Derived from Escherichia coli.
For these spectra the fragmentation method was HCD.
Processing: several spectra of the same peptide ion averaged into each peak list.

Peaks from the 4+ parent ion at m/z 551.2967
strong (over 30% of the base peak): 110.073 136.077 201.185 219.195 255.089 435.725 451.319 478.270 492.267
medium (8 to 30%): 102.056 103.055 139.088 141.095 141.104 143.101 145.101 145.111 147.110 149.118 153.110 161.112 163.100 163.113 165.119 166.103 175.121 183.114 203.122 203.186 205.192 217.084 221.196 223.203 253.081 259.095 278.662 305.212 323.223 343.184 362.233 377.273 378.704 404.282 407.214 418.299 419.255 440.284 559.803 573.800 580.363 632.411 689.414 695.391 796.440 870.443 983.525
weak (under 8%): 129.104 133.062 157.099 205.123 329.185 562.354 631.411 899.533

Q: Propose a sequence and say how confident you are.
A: [+304.2054]-NHEAGGIYLFTDEK[+304.2054], 99%

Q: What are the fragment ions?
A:
* 451.32 = y1+
* 580.36 = y2+
* 695.39 = y3+
* 796.44 = y4+
* 419.26 = b1+
* 278.66 = b2++
* 343.18 = b3++
* 378.70 = b4++
* 407.21 = b5++
* 870.44 = b6+
* 435.73 = b6++
* 983.53 = b7+
* 492.27 = b7++
* 573.80 = b8++
* 562.35 = y2-H2O+
* 217.08 = internal TD
* 102.06 = immonium E
* 110.07 = immonium H
* 136.08 = immonium Y
* 305.21 = intact tag

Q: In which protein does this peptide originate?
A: Putative monooxygenase YdhR (ydhR, P0ACX3), residues 47 to 60.

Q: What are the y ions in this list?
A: y1, y2, y3 and y4.

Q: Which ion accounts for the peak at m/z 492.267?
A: m/z 492.267 represents b7++, namely the first 7 residues (NHEAGGI), charge 2+.

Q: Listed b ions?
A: b1, b2, b3, b4, b5, b6, b7 and b8.